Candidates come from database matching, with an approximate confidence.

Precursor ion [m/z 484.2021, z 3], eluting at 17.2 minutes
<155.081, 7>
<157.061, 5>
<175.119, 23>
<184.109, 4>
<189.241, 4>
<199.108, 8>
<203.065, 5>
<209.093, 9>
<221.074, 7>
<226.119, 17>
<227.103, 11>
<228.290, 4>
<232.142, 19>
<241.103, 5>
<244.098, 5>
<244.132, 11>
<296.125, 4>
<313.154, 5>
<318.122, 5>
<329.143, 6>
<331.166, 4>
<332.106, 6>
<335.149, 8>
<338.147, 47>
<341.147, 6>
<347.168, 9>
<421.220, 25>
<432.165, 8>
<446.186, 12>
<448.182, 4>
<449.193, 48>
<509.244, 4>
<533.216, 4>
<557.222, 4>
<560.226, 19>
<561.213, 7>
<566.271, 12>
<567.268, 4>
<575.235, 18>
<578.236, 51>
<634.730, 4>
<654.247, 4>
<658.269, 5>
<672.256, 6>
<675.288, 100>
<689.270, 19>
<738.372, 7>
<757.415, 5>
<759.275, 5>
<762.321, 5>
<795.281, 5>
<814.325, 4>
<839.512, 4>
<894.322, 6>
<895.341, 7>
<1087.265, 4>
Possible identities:
#1 DKSDENSPENC[Carbamidomethyl]R (prob. 99%)
Modified residues: carbamidomethylation on C11
Formula: C54H87N19O26S
Monoisotopic mass: 1449.5790 Da
Mass error: +3.7 ppm
Backbone bonds with an ion: 10 of 11
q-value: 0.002
Residues the ladder does not order: D1-K2
Identified fragments:
| m/z | ion |
|---|---|
| 175.119 | y1 |
| 335.149 | y2 |
| 449.193 | y3 |
| 578.236 | y4 |
| 675.288 | y5 |
| 338.147 | y5²⁺ |
| 762.321 | y6 |
| 244.132 | b2 |
| 331.166 | b3 |
| 446.186 | b4 |
| 575.235 | b5 |
| 689.270 | b6 |
| 318.122 | y2-NH3 |
| 432.165 | y3-NH3 |
| 560.226 | y4-H2O |
| 561.213 | y4-NH3 |
| 658.269 | y5-NH3 |
| 329.143 | y5-H2O²⁺ |
| 226.119 | b2-H2O |
| 227.103 | b2-NH3 |
| 313.154 | b3-H2O |
| 557.222 | b5-H2O |
| 672.256 | b6-NH3 |
| 759.275 | b7-NH3 |
| 203.065 | internal SD |
| 332.106 | internal SDE |
| 341.147 | internal PEN |

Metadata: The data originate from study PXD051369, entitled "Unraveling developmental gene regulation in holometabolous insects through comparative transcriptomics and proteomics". The origin of the sample is Bombyx mori. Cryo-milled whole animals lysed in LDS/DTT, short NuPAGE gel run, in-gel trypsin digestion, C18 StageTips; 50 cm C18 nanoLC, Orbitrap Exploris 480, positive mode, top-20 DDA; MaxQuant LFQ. Sample details: material: whole animal; time: egg, freshly laid (white); stage: egg. The peptides result from digestion with trypsin. Spectra were acquired by HCD fragmentation; the instrument was Orbitrap Exploris 480.